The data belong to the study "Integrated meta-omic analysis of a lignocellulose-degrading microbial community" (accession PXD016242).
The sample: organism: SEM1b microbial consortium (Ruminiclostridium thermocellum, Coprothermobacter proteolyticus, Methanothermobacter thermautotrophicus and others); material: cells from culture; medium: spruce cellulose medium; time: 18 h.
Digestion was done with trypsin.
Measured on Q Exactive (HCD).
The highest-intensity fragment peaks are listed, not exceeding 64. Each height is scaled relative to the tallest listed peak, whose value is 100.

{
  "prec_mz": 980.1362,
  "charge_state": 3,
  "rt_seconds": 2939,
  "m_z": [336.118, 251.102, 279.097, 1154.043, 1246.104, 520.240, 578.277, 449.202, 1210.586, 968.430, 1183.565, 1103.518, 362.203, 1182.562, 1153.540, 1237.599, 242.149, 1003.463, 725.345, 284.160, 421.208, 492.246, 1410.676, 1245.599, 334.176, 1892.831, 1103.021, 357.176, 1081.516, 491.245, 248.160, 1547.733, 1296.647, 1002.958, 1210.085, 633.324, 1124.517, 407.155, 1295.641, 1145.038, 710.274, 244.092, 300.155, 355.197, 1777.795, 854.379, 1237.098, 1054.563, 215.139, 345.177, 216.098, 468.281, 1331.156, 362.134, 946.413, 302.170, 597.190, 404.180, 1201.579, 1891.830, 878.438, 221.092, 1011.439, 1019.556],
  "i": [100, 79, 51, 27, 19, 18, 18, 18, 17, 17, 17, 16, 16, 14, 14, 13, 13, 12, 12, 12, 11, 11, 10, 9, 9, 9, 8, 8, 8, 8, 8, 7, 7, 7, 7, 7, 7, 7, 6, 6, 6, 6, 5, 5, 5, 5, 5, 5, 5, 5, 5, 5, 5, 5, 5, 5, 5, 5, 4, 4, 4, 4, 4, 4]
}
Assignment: DYGLALTSLIDNDHDITINEFSENTK
Assignment confidence: near certain
Mods: none
Chemical formula: C127H196N32O48
Monoisotopic mass: 2937.3880 Da
Precursor error: -0.4 ppm
Backbone bonds with an ion: 19 of 25
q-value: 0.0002
Annotated peaks: 248.160 = y2 +TK | 362.203 = y3 +N | 491.245 = y4 +E | 578.277 = y5 +S | 725.345 = y6 +F | 968.430 = y8 +NE | 1081.516 = y9 +I | 1182.562 = y10 +T | 1295.641 = y11 +I | 1410.676 = y12 +D | 1547.733 = y13 +H | 1891.830 = y16 +DND | 946.413 = y16²⁺ | 1002.958 = y17²⁺ +I | 1103.021 = y19²⁺ +SL | 1153.540 = y20²⁺ +T | 1210.085 = y21²⁺ +L | 1245.599 = y22²⁺ +A | 279.097 = b2 +DY | 336.118 = b3 +G | 449.202 = b4 +L | 520.240 = b5 +A | 633.324 = b6 +L | 345.177 = y3-NH3 | 1145.038 = y20-NH3²⁺ | 1201.579 = y21-NH3²⁺ | 1237.098 = y22-NH3²⁺ | 251.102 = a2 | 421.208 = a4 | 492.246 = a5 | 215.139 = internal LT | 216.098 = internal NT | 221.092 = internal YG | 242.149 = internal GLA | 244.092 = internal NE | 284.160 = internal LTS-H2O | 302.170 = internal LTS | 334.176 = internal YGL | 357.176 = internal INE | 1003.463 = y17²⁺ iso1 | 1103.518 = y19²⁺ iso1 | 1154.043 = y20²⁺ iso1 | 1183.565 = y10 iso1 | 1210.586 = y21²⁺ iso1 | 1237.599 = y22-NH3²⁺ iso1 | 1246.104 = y22²⁺ iso1 | 1296.647 = y11 iso1 | 1892.831 = y16 iso1